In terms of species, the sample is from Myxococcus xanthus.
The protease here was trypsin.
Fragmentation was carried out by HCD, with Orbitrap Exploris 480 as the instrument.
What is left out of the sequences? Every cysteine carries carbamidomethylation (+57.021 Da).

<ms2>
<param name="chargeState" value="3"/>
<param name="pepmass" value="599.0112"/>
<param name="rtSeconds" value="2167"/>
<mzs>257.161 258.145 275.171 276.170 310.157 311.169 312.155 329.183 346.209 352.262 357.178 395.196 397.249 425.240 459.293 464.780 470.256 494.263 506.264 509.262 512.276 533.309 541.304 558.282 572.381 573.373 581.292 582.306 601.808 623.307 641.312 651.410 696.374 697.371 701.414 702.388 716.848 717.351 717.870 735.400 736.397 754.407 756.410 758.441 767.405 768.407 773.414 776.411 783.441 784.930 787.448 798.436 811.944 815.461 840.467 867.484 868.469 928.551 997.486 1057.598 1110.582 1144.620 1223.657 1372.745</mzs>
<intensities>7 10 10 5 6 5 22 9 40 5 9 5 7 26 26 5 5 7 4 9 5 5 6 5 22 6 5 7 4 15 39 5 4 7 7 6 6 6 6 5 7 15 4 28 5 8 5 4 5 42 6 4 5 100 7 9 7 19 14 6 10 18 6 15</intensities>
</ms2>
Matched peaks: y_2 (275.17), y_3 (346.21), y_4 (459.29), y_5 (572.38), y_6 (701.41), y_7 (758.44), y_8 (815.46), y_9 (928.55), y_9++ (464.78), y_10 (1057.60), y_11 (1144.62), y_13 (1372.75), y_14++ (736.40), y_15++ (784.93), b_6 (651.41), b_8 (867.48), b_12 (1223.66), y_2-H2O (257.16), y_2-NH3 (258.15), y_3-NH3 (329.18), y_8-NH3 (798.44), y_15-NH3++ (776.41), int(PVN(+0.98)) (312.16), int(ELGG) (357.18), int(IPVN(+0.98)) (425.24), int(PVN(+0.98)LS) (512.28), int(PVN(+0.98)LSE) (641.31)
Putative peptide: IIPVN(+0.98)LSELGGELIAQK
ID confidence: highly likely
Not ruled out: none
Error: -1.2 ppm
Backbone bonds with an ion: 13 of 16
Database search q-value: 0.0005
Protein: TIGR00266 family protein (MXAN_0412, Q1DF90)
Location: 102-118
Protein's organism: Myxococcus xanthus
Order not fixed by the main ion series: N5-L6, Q16-K17